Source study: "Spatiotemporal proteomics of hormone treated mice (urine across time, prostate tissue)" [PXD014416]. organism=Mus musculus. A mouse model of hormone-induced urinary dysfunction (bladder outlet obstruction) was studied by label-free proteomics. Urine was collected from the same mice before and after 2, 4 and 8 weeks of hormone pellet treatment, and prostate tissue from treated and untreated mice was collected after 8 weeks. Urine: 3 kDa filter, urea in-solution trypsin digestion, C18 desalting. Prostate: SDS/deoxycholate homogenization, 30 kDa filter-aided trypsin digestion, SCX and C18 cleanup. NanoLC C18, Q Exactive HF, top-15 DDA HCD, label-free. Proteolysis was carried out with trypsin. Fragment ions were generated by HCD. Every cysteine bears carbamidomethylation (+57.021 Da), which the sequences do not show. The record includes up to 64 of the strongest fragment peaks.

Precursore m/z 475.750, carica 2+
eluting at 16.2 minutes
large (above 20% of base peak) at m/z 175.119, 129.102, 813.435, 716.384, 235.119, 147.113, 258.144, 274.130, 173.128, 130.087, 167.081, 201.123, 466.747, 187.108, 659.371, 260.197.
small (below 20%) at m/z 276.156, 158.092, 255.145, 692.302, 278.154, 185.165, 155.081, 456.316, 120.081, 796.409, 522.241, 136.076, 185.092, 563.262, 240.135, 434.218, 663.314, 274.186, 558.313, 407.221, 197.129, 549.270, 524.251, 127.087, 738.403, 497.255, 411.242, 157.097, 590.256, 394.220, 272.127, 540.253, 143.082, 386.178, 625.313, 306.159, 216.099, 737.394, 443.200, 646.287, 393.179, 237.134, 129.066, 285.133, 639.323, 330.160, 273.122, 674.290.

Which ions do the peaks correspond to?
y(1) (175.119); y(2) (274.186); y(3) (411.242); y(4) (558.313); y(5) (659.371); y(6) (716.384); y(7) (813.435); y(7)²⁺ (407.221); b(2) (235.119); b(5) (540.253); y(1)-NH3 (158.092); y(3)-NH3 (394.220); y(7)-NH3 (796.409); b(3)-H2O (274.130); b(5)-H2O (522.241); b(6)-H2O²⁺ (330.160); precursor-H2O²⁺ (466.747); int PG-CO (127.087); int PG (155.081); int HV (237.134); int FH (285.133); int GTFH (443.200); int PGTFHV (639.323); imm(F) (120.081)

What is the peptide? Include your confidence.
HPGTFHVR
Confidence: confident

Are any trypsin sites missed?
None present.

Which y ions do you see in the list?
y1, y2, y3, y4, y5, y6 and y7.

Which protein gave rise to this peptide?
Beta-defensin 50 (Defb50, Q6TU36), residues 24 to 31.

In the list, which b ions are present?
b2 and b5.